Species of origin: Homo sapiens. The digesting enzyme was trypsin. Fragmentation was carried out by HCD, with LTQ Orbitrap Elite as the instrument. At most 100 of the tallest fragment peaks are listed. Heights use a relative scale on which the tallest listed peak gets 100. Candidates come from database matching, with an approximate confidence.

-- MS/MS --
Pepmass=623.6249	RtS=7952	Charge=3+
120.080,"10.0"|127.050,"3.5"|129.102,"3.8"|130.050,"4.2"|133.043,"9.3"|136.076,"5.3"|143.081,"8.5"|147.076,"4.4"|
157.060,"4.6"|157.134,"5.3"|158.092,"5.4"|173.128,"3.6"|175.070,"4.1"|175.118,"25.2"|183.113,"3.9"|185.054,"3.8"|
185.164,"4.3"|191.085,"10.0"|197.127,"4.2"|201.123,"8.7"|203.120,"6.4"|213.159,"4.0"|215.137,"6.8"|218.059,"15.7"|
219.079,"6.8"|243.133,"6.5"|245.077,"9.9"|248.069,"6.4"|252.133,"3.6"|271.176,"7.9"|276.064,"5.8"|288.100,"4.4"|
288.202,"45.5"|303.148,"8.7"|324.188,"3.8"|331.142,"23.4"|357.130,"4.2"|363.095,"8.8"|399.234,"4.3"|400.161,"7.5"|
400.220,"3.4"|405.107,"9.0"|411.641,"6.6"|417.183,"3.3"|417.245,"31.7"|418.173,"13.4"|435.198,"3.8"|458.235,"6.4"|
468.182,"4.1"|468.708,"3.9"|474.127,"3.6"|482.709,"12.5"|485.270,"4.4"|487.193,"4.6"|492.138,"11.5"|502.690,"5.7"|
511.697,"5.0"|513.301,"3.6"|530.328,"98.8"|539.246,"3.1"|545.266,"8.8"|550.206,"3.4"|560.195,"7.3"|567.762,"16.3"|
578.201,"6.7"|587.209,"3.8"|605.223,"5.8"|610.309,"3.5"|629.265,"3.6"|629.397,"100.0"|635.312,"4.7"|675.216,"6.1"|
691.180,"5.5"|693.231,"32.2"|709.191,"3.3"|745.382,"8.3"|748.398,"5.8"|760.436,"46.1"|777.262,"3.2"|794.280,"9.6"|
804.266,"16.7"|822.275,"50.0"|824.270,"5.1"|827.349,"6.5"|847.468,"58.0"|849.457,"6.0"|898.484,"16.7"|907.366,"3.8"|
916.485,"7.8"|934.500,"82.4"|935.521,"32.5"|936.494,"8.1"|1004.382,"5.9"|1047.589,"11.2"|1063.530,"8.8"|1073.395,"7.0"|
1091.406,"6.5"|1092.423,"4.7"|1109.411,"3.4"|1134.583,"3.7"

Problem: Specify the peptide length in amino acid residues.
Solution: 16 residues long.

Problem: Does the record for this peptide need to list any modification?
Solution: Yes, it bears carbamidomethylation on C1 and carbamidomethylation on C5.

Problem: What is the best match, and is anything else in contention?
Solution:
- C[Carbamidomethyl]GISC[Carbamidomethyl]DELSSMVLELR - confident

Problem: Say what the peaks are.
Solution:
| m/z | ion |
|---|---|
| 133.043 | a1 |
| 147.076 | SS-CO internal |
| 157.060 | SS-H2O internal |
| 158.092 | y1-NH3 |
| 173.128 | IS-CO internal |
| 175.070 | SS internal |
| 175.118 | y1 |
| 183.113 | IS-H2O internal |
| 185.164 | VL-CO internal |
| 191.085 | SM-CO internal |
| 201.123 | IS internal |
| 213.159 | VL internal |
| 215.137 | EL-CO internal |
| 218.059 | b2 |
| 219.079 | SM internal |
| 243.133 | EL internal |
| 245.077 | DE internal |
| 248.069 | SC[Carbamidomethyl] internal |
| 271.176 | y2-NH3 |
| 276.064 | C[Carbamidomethyl]D internal |
| 288.202 | y2 |
| 303.148 | a3 |
| 331.142 | b3 |
| 363.095 | SC[Carbamidomethyl]D internal |
| 399.234 | y3-H2O |
| 400.161 | b4-H2O |
| 400.220 | y3-NH3 |
| 405.107 | C[Carbamidomethyl]DE internal |
| 417.245 | y3 |
| 418.173 | b4 |
| 492.138 | SC[Carbamidomethyl]DE internal |
| 513.301 | y4-NH3 |
| 530.328 | y4 |
| 550.206 | a5 |
| 560.195 | b5-H2O |
| 578.201 | b5 |
| 629.397 | y5 |
| 675.216 | b6-H2O |
| 693.231 | b6 |
| 760.436 | y6 |
| 794.280 | a7 |
| 804.266 | b7-H2O |
| 822.275 | b7 |
| 847.468 | y7 |
| 916.485 | y8-H2O |
| 934.500 | y8 |
| 1004.382 | b9-H2O |
| 1047.589 | y9 |
| 1091.406 | b10-H2O |
| 1109.411 | b10 |